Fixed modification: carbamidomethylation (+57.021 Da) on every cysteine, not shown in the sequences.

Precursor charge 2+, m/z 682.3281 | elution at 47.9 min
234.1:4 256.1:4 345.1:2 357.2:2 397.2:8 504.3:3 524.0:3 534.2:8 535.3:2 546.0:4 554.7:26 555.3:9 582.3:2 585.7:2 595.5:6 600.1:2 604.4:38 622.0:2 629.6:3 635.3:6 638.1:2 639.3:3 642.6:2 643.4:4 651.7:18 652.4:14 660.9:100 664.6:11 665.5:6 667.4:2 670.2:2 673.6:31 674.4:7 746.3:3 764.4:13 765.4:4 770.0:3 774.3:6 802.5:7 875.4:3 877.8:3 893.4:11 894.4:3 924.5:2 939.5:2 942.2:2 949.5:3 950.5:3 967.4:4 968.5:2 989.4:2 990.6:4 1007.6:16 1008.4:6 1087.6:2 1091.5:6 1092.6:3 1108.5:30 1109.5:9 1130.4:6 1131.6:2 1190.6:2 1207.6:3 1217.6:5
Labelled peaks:
m/z 234.1: y2+
m/z 397.2: y3+
m/z 534.2: y4+
m/z 635.3: y5+
m/z 764.4: y6+
m/z 893.4: y7+
m/z 1007.6: y8+
m/z 504.3: y8++
m/z 1108.5: y9+
m/z 554.7: y9++
m/z 1207.6: y10+
m/z 604.4: y10++
m/z 256.1: b2+
m/z 357.2: b3+
m/z 967.4: b8+
m/z 1130.4: b9+
m/z 1217.6: b10+
m/z 746.3: y6-H2O+
m/z 875.4: y7-H2O+
m/z 989.4: y8-H2O+
m/z 1091.5: y9-NH3+
m/z 1190.6: y10-NH3+
m/z 582.3: b5-H2O+
m/z 949.5: b8-H2O+
m/z 673.6: precursor-H2O++
m/z 535.3: y4+ iso1
m/z 765.4: y6+ iso1
m/z 894.4: y7+ iso1
m/z 968.5: b8+ iso1
m/z 1008.4: y8+ iso1
m/z 1092.6: y9-NH3+ iso1
m/z 1109.5: y9+ iso1
First choice: [Carbamyl]-LVTNEETHYSK
P(correct): 0.85
Could also be: another sequence or form [0.15]
Modifications: carbamylation on the N-terminus
Calculated monoisotopic mass: 1362.6416 Da
Precursor error: +0.1 ppm
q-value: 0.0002
Protein match: Ferredoxin--NADP reductase 2 (yumC, O05268)
Residues: 103-113
Stretches of unproven order: none

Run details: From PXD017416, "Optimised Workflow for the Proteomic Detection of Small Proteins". The sample is from Bacillus subtilis subsp. subtilis str. 168. Experimental condition: strain: 168 trp+; material: cells; extract: Lys-C digest; method: LTQ Orbitrap Elite, CID. Note that fragmentation was by CID. Expect fragment mass errors of up to 0.5 m/z.